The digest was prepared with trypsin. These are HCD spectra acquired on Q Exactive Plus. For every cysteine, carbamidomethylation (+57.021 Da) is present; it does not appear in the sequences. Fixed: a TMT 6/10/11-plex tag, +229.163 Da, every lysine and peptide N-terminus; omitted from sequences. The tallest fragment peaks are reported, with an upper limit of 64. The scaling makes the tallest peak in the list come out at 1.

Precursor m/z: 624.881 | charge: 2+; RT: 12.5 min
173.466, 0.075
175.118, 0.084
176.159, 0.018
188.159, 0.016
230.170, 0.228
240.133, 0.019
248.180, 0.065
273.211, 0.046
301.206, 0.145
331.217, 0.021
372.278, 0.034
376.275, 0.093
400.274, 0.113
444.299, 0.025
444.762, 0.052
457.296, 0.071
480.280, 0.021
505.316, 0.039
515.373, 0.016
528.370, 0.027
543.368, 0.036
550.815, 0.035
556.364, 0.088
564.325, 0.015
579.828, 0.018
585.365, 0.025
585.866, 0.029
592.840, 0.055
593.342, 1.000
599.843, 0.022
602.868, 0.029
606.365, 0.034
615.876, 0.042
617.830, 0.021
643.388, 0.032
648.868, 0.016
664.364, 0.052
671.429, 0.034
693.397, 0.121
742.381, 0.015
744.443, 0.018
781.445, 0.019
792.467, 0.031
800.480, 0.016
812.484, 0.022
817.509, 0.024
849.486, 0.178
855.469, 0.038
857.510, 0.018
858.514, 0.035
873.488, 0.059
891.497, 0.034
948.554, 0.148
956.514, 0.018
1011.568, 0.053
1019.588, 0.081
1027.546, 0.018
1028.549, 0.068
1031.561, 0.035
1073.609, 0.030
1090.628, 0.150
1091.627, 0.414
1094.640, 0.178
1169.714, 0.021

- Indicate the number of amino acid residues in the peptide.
  The peptide is 8 residues long.

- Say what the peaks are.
  y_1 = 376.275 | y_2 = 505.316 | y_3 = 606.365 | y_4 = 693.397 | y_5 = 792.467 | y_6 = 849.486 | y_7 = 948.554 | b_1 = 301.206 | b_2 = 400.274 | b_3 = 457.296 | b_4 = 556.364 | b_6 = 744.443 | b_7 = 873.488 | b_7-H2O = 855.469 | a_1 = 273.211 | a_2 = 372.278 | a_4 = 528.370 | p-H2O++ = 615.876 | whole tag = 230.170

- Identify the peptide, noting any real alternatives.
  AVGVSTEK, probability 99%

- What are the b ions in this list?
  b1, b2, b3, b4, b6 and b7.

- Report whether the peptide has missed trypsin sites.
  Zero missed sites.

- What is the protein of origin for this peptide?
  Tyrosine--tRNA ligase (CTHT_0045260, G0S9B8, Chaetomium thermophilum), residues 107 to 114.